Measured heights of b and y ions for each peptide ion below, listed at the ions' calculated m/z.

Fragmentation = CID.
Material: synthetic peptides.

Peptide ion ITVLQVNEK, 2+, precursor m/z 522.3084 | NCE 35
215.14 2600 b2
276.16 300 y2
314.21 900 b3
390.20 2000 y3
415.24 2100 y7 2+
427.29 1600 b4
465.77 300 y8 2+
489.27 2200 y4
555.35 900 b5
617.33 4299 y5
654.42 1300 b6
730.41 5601 y6
768.46 300 b7
829.48 10000 y7
897.50 500 b8
930.53 1200 y8

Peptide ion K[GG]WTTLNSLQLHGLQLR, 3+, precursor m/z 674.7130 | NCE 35
288.20 100 y2
362.22 500 y6 2+
416.26 300 y3
418.76 100 y7 2+
429.22 1600 b2
429.73 300 b6 2+
473.24 200 b7 2+
482.79 100 y8 2+
529.35 400 y4
530.27 700 b3
539.33 400 y9 2+
582.85 300 y10 2+
586.37 1899 y5
593.81 100 b9 2+
631.32 600 b4
639.87 1300 y11 2+
650.36 300 b10 2+
696.41 900 y12 2+
718.89 500 b11 2+
723.43 1700 y6
744.40 300 b5
746.93 1500 y13 2+
747.40 1000 b12 2+
797.46 10000 y14 2+
803.94 100 b13 2+
836.51 700 y7
858.45 100 b6
890.50 1500 y15 2+
924.51 200 b15 2+
945.48 100 b7
964.57 500 y8
1058.56 200 b8
1299.71 100 b10

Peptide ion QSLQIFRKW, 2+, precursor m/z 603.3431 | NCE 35
205.10 2285 y1
216.10 1571 b2
329.18 2000 b3
333.19 2571 y2
375.23 286 y5 2+
437.25 714 b7 2+
439.26 2571 y6 2+
457.24 1000 b4
489.29 3428 y3
495.80 3000 y7 2+
501.30 10000 b8 2+
539.31 3428 y8 2+
570.32 857 b5
636.36 8569 y4
717.39 428 b6
749.45 6001 y5
873.49 3286 b7
877.50 3572 y6
990.59 2285 y7
1001.59 3142 b8
1077.62 714 y8

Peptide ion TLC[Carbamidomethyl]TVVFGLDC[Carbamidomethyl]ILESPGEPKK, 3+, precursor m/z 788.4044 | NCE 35
372.26 100 y3
375.17 100 b3
558.32 200 y5
575.29 300 b5
629.33 100 y11 2+
655.38 100 y6
674.35 200 b6
686.84 100 y12 2+
742.41 200 y7
743.38 400 y13 2+
771.90 1899 y14 2+
821.42 100 b7
845.43 2200 y15 2+
894.96 5298 y16 2+
944.50 1600 y17 2+
995.02 3799 y18 2+
1075.04 10000 y19 2+

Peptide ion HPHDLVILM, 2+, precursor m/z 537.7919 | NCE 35
235.12 300 b2
263.14 1500 y2
350.18 200 b6 2+
376.23 300 y3
406.72 2400 b7 2+
420.74 100 y7 2+
463.27 10000 b8 2+
475.29 200 y4
487.20 200 b4
600.29 100 b5
699.36 1000 b6
812.44 3301 b7
840.46 400 y7
925.53 1000 b8

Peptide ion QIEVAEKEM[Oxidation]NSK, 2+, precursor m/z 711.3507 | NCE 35
526.26 476 y9 2+
590.78 1428 y10 2+
624.27 952 y5
638.30 476 b11 2+
670.34 10000 b6
752.36 1428 y6
881.40 1428 y7
952.44 1904 y8
1051.51 1428 y9
1180.55 1428 y10

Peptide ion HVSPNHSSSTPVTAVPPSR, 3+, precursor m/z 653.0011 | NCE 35
211.11 635 b4 2+
228.63 317 y4 2+
237.13 635 b2
324.17 317 b3
336.66 476 b6 2+
359.20 476 y3
380.18 635 b7 2+
413.74 159 y8 2+
423.70 635 b8 2+
456.26 10000 y4
462.27 2063 y9 2+
467.21 317 b9 2+
512.79 317 y10 2+
517.74 2380 b10 2+
535.26 793 b5
555.32 2856 y5
556.31 952 y11 2+
566.26 317 b11 2+
599.82 3809 y12 2+
615.80 3333 b12 2+
626.36 2856 y6
643.34 9365 y13 2+
666.32 1270 b13 2+
672.32 476 b6
701.84 3491 b14 2+
711.87 317 y14 2+
727.41 3967 y7
751.37 9521 b15 2+
759.35 317 b7
768.89 317 y15 2+
799.90 1111 b16 2+
817.42 317 y16 2+
826.48 476 y8
848.43 317 b17 2+
860.93 4602 y17 2+
891.94 635 b18 2+
910.47 952 y18 2+
923.53 4443 y9
933.42 317 b9
1024.58 159 y10
1034.46 1746 b10
1111.61 317 y11
1198.64 317 y12